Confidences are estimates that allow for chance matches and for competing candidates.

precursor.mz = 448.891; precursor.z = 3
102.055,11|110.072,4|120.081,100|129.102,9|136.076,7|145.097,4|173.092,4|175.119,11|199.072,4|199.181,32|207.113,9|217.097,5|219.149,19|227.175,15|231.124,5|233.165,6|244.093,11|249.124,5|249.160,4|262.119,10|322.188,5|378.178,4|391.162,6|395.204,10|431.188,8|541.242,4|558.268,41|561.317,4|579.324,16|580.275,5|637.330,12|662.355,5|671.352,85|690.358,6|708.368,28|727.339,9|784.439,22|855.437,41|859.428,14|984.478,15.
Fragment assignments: y4 = 579.324 | y5 +E = 708.368 | y6 +F = 855.437 | y7 +E = 984.478 | y1-H2O = 129.102 | y4-H2O = 561.317 | y5-H2O = 690.358 | y8-NH3^2 = 541.242 | a2 = 219.149 | internal FNE = 391.162 | imm. E = 102.055 | imm. F = 120.081
Peptide: VFNEFEEFRK (confidence 0.90)
Formula: C63H89N15O18
Calculated monoisotopic mass: 1343.6510 Da
Bonds covered: 4 of 9
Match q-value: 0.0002
Neutral mass: 1343.651 Da
Order not fixed by the main ion series: V1-N3, E7-K10
Further peaks fit a co-eluting peptide: ILIYYGR, 2+, precursor 449.26. Ions: y1 = 175.119 | b2 = 227.175 | y3 = 395.204 | y4 = 558.268 | y5 = 671.352 | y6 = 784.439

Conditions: Species of origin: Schistosoma mansoni. Conditions of this sample: material: esophageal fragment; time: adult, 45 days after mouse infection. Proteins were digested with trypsin.